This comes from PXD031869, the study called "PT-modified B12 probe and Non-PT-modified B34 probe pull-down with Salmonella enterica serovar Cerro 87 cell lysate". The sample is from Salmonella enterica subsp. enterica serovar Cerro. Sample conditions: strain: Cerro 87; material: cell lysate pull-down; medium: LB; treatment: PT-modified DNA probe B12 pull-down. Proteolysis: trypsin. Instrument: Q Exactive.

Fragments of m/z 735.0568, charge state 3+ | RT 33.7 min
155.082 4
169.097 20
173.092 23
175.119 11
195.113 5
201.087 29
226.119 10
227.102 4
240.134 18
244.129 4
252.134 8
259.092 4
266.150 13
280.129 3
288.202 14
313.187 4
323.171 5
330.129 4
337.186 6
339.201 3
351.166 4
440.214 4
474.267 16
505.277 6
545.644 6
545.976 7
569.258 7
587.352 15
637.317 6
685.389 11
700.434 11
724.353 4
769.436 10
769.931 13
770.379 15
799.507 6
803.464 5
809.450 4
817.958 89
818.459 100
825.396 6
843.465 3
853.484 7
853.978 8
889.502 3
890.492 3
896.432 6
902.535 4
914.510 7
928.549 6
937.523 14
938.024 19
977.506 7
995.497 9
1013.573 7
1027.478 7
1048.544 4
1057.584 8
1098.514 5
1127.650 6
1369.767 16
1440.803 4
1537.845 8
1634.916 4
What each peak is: y(1) = 175.12, y(2) = 288.20, y(4) = 474.27, y(5) = 587.35, y(6) = 700.43, y(7) = 799.51, y(8) = 928.55, y(9) = 1057.58, y(12) = 1369.77, y(12)^2+ = 685.39, y(13) = 1440.80, y(14) = 1537.85, y(14)^2+ = 769.44, y(15) = 1634.92, y(15)^2+ = 817.96, y(16)^2+ = 853.48, y(18)^2+ = 937.52, b(2) = 201.09, b(3) = 330.13, b(6) = 569.26, y(15)-NH3^2+ = 809.45, a(2) = 173.09, internal-PA = 169.10, internal-PP = 195.11, internal-EP = 227.10, internal-PAA = 240.13, internal-EE = 259.09, internal-APP = 266.15, internal-PSK = 313.19, internal-PAAP = 337.19, internal-PAAPPA = 505.28, y(14)^2+ 13C = 769.93, y(15)^2+ 13C = 818.46, y(16)^2+ 13C = 853.98, y(18)^2+ 13C = 938.02
Best match: AEEPAAPPAPSKEEVLLGEIR
Estimated confidence: 0.99
Modified residues: none
Monoisotopic mass: 2202.1532 Da
Precursor mass error: -2.1 ppm
Measured neutral mass: 2202.149 Da